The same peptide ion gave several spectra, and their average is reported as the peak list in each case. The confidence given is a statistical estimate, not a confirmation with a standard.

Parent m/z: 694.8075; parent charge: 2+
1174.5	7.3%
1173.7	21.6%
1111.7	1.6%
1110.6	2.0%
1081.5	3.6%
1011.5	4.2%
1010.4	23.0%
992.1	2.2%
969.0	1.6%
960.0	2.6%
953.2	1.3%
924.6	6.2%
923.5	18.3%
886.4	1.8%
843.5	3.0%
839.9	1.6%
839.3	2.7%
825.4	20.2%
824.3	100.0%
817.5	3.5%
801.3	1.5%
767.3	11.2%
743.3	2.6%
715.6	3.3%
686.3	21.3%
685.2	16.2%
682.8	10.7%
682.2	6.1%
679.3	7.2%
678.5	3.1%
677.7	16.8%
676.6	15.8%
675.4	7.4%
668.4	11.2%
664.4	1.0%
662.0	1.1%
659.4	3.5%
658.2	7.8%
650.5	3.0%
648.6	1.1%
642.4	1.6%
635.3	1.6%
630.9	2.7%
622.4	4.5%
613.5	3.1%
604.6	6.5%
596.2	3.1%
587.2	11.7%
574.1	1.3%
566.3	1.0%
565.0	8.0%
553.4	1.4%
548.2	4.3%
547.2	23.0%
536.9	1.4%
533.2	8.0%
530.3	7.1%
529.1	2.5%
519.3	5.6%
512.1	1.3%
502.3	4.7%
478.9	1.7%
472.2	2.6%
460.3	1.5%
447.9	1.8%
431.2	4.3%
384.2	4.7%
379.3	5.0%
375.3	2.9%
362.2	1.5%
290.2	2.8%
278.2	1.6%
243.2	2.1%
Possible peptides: {"TNYSVGAYNEDR": 0.99}
Molecular formula: C58H85N17O23; Calculated mass: 1387.6004 Da; Intensity explained: 50%; Taxon: Schizosaccharomyces pombe; Order not shown by the fragments: T1-N2, A7-Y8, N9-E10, D11-R12
What each peak is: 290.2 is y2, 384.2 is y6^2+, 533.2 is y4, 547.2 is b5-18, 587.2 is y10^2+, 622.4 is b6, 675.4 is b7-18, 679.3 is y5-17, 767.3 is y6, 824.3 is y7, 825.4 is y7 iso1, 839.3 is b8-17, 923.5 is y8, 924.6 is y8 iso1, 1010.4 is y9, 1011.5 is y9 iso1, 1081.5 is b10-18

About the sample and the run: The specimen is from Schizosaccharomyces pombe. Method used for fragmentation: CID. Fragment masses are of low resolution, good to about 0.5 m/z.